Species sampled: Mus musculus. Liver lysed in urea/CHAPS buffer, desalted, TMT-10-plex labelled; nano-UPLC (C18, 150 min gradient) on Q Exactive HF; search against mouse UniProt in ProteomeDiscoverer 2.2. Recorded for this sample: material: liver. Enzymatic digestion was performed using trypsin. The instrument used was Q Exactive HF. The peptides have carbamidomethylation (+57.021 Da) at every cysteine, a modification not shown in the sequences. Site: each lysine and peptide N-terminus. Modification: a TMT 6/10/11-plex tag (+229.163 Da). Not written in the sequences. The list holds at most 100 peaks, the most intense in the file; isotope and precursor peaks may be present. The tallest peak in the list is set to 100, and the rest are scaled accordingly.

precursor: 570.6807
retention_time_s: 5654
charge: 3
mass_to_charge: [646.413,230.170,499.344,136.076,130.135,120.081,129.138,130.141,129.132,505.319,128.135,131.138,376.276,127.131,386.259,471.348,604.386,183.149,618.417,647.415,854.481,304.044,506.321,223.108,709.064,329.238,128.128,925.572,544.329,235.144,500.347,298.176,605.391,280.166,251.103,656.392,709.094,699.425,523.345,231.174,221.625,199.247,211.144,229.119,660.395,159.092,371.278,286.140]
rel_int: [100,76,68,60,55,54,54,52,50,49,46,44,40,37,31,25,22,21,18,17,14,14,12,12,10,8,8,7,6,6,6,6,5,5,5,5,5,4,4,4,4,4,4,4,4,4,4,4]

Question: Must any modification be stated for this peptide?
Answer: No, none to report.

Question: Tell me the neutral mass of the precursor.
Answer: It comes to 1709.020 Da, via (m/z − 1.00728) × 3.

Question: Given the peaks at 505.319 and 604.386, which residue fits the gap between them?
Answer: A difference of 99.067 is observed; it matches valine (V), residue mass 99.068.

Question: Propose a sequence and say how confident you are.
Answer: VGIFPISYVEK (confident)

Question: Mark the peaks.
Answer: [(376.276, "y1 +K"), (505.319, "y2 +E"), (604.386, "y3 +V"), (854.481, "y5 +SY"), (329.238, "b1 +V"), (386.259, "b2 +G"), (499.344, "b3 +I"), (646.413, "b4 +F"), (925.572, "b7-H2O"), (471.348, "a3"), (618.417, "a4"), (183.149, "internal-PI-CO"), (211.144, "internal-PI"), (223.108, "internal-SY-CO"), (229.119, "internal-VE"), (251.103, "internal-SY"), (280.166, "internal-PIS-H2O"), (298.176, "internal-PIS"), (120.081, "F immonium"), (136.076, "Y immonium"), (230.170, "tag ion"), (127.131, "tag reporter"), (128.128, "tag reporter"), (128.135, "tag reporter"), (129.132, "tag reporter"), (129.138, "tag reporter"), (130.135, "tag reporter"), (130.141, "tag reporter"), (131.138, "tag reporter"), (231.174, "tag ion M+1"), (500.347, "b3 M+1"), (506.321, "y2 M+1"), (605.391, "y3 M+1"), (647.415, "b4 M+1")]